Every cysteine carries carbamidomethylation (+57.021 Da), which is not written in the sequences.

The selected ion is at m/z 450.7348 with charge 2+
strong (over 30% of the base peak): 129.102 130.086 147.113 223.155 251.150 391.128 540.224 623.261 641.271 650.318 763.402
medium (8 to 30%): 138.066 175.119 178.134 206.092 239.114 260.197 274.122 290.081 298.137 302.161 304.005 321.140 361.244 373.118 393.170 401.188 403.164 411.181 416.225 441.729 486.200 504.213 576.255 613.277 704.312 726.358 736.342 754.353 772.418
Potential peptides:
1) HLCETLK (secure, 99%)
Modifications: only the fixed ones
Calculated monoisotopic mass: 899.4535 Da
Cleavages seen: 6 of 6
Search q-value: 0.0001
Order not shown by the fragments: none
Explained peaks:
y1-18	129.10
y1-17	130.09
y1	147.11
a2	223.16
b2	251.15
y2	260.20
int. LC	274.12
int. CE	290.08
b5(2+)	321.14
y3	361.24
int. CET-18	373.12
int. CET	391.13
b3-18	393.17
int. LCE	403.16
b3	411.18
parent-18(2+)	441.73
int. LCET	504.21
b4	540.22
a5	613.28
b5-18	623.26
b5	641.27
y5	650.32
a6	726.36
b6-18	736.34
b6	754.35
y6	763.40

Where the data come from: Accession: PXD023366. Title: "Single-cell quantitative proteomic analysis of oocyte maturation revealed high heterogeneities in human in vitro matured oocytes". The sample was sourced from Homo sapiens. Single oocytes lysed in RapiGest, reduced with DTT, alkylated with iodoacetamide, digested with trypsin, desalted on StageTips; label-free LC-MS/MS on a Q Exactive HF. Sample conditions: material: oocyte (single cell); time: germinal vesicle stage; treatment: none (immature). Digested with trypsin. Peptides were fragmented with HCD and the spectra were recorded on Q Exactive HF.